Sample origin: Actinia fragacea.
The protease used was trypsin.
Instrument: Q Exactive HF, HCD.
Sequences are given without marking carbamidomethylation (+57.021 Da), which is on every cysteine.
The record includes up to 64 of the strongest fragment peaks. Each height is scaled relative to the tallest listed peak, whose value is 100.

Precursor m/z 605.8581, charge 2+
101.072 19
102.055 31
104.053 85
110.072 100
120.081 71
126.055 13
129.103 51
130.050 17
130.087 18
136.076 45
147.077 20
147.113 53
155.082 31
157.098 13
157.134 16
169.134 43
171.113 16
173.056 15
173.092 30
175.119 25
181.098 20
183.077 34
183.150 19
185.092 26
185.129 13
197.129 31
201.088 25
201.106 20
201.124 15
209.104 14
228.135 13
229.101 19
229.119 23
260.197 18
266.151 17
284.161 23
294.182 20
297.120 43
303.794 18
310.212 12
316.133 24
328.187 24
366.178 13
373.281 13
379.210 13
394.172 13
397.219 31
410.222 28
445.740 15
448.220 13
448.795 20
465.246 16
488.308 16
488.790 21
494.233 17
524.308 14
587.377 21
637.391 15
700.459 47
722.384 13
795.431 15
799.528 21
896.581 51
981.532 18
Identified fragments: 102.055 is a1; 129.103 is y1-18; 130.087 is y1-17; 147.113 is y1; 173.092 is a2; 183.077 is b2-18; 201.088 is b2; 260.197 is y2; 297.120 is b3-18; 310.212 is PVL internal; 328.187 is LVD internal; 373.281 is y3; 394.172 is b4-18; 448.795 is y8^2; 488.308 is y4; 524.308 is PVLVD internal; 587.377 is y5; 637.391 is PVLVDL internal; 700.459 is y6; 799.528 is y7; 896.581 is y8
Candidates:
  EANPVLVDLIK [0.99]
Formula: C55H95N13O17 | Intensity explained: 35% | Cleavages seen: 9 of 10 | Cleavage: one end was not made by the enzyme | Order not fixed by the main ion series: E1-A2